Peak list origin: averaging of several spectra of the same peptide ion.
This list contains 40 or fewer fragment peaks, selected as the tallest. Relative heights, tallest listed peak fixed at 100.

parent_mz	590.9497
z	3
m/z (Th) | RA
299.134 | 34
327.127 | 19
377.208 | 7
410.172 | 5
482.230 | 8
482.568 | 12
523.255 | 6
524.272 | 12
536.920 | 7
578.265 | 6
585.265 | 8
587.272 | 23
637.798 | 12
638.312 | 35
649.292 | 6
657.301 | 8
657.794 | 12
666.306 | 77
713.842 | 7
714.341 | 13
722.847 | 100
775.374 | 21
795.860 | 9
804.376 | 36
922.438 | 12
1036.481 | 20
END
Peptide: YYIGTHNFHNFTTR (almost certain, 99%)
Modified residues: none
Formula: C82H111N23O22
Monoisotopic mass: 1769.8274 Da
Share of listed intensity explained: 96%
Backbone bonds with an ion: 11 of 13
Stretches of unproven order: T12-R14
Ions assigned:
377.208	y3 +TTR
524.272	y4 +F
638.312	y5 +N
775.374	y6 +H
922.438	y7 +F
1036.481	y8 +N
587.272	y9²⁺ +H
637.798	y10²⁺ +T
666.306	y11²⁺ +G
722.847	y12²⁺ +I
482.230	y12³⁺
804.376	y13²⁺ +Y
327.127	b2 +YY
578.265	y9-H2O²⁺
657.301	y11-H2O²⁺
657.794	y11-NH3²⁺
713.842	y12-H2O²⁺
714.341	y12-NH3²⁺
795.860	y13-NH3²⁺
299.134	a2
585.265	precursor-NH3³⁺
410.172	int(GTHN)
482.568	y12³⁺ iso1

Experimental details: Sample: Zea mays. Ion dissociation was performed by CID.